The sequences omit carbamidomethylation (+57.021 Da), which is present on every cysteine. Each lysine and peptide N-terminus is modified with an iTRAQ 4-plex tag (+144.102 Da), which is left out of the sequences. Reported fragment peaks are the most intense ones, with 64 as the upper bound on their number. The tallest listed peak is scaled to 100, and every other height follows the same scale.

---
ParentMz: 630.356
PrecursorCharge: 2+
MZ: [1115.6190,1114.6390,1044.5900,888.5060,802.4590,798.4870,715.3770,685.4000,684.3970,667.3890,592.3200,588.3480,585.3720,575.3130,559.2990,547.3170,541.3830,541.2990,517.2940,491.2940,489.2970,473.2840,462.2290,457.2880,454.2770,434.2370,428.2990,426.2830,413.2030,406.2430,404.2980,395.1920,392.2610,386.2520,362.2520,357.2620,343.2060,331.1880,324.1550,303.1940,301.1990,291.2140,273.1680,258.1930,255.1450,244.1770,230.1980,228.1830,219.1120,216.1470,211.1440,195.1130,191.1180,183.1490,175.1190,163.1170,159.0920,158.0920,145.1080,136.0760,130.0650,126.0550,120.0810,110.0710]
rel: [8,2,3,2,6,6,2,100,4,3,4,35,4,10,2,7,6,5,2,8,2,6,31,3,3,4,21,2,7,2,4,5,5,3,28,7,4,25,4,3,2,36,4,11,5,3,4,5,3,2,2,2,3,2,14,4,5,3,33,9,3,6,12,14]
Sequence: WMIPPEAK (confidence 99%)
Modifications: only the fixed ones | Molecular formula: C54[13C]6H94N12[15N]2O13S | Matched intensity: 62% | Bond coverage: 7 of 7 | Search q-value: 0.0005 | From protein: Isocitrate dehydrogenase [NAD] subunit alpha, mitochondrial (Idh3a, Q9D6R2) | Location: 78-85 | Observed mass: 1258.697 Da | Residues whose order the peaks leave open: none
Marked peaks: tag ion (145.1080) | immonium W (159.0920) | IP-CO internal (183.1490) | PP internal (195.1130) | IP internal (211.1440) | y1 (291.2140) | a1 (303.1940) | PPE internal (324.1550) | b1 (331.1880) | y5^2+ (343.2060) | y2 (362.2520) | PPEA internal (395.1920) | a2 (434.2370) | b2 (462.2290) | y3-H2O (473.2840) | y3 (491.2940) | a3 (547.3170) | b3 (575.3130) | y4 (588.3480) | y5-H2O (667.3890) | y5 (685.4000) | y6 (798.4870)

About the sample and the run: The sample analysed here came from Mus musculus. Sample conditions: material: sperm; itraq mix: Cmtm4 knockout and wild type. The proteins had been digested by trypsin. The measurements were made on Q Exactive.